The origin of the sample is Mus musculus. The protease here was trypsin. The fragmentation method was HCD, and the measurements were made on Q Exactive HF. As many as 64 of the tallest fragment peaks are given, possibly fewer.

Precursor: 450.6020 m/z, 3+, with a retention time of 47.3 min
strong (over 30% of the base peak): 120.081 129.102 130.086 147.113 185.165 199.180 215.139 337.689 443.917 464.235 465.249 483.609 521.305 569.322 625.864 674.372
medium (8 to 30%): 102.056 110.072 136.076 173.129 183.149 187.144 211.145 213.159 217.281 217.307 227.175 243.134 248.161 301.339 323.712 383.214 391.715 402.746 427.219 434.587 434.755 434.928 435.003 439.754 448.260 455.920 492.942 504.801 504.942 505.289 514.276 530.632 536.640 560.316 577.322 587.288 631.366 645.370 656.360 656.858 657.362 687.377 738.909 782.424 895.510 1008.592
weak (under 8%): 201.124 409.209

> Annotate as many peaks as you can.
147.113 is y1 +K; 645.370 is y5; 782.424 is y6 +H; 391.715 is y6++; 895.510 is y7 +L; 448.260 is y7++; 1008.592 is y8 +I; 504.801 is y8++; 569.322 is y9++ +E; 625.864 is y10++ +L; 213.159 is b2 +VL; 129.102 is y1-H2O; 130.086 is y1-NH3; 560.316 is y9-H2O++; 185.165 is a2; 102.056 is E immonium; 110.072 is H immonium

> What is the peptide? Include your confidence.
VLEILHRVNEK (firm, 99%)